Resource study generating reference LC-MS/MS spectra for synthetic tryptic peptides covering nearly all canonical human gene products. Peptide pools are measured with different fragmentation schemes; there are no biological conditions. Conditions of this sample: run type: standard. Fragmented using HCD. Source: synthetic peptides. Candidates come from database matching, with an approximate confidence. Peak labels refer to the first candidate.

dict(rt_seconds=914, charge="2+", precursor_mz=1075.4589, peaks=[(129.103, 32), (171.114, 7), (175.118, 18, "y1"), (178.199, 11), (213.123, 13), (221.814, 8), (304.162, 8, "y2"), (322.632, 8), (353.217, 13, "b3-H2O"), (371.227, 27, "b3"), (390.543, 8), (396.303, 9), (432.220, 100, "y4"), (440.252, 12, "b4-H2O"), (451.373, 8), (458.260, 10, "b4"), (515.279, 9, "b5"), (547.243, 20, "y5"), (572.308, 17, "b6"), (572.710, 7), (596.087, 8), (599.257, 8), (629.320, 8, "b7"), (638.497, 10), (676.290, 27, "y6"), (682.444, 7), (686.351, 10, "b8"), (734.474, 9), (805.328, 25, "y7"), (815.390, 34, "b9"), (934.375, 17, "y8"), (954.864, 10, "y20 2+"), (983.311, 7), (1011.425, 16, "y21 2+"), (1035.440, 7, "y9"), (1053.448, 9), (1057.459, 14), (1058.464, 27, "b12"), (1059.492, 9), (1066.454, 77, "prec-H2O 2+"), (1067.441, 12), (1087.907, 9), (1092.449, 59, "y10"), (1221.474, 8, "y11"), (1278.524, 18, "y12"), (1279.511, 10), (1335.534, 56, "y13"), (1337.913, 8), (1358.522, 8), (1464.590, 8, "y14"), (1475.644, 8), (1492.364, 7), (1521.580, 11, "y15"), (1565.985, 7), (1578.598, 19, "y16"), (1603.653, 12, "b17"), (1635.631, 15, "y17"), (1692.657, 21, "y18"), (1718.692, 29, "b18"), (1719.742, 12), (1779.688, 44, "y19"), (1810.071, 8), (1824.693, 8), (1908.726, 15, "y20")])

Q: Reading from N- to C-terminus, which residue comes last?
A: Arginine, written R.

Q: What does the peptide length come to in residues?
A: The peptide is 22 residues long.

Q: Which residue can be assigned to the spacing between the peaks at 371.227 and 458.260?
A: The gap amounts to 87.033; the matching residue is serine (S) at residue mass 87.032.

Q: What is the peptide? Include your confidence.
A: KLESGGGGEGGEGTEEEDGAER (confidence 99%)

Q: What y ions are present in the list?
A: y1, y2, y4, y5, y6, y7, y8, y9, y10, y11, y12, y13, y14, y15, y16, y17, y18, y19, y20 and y21.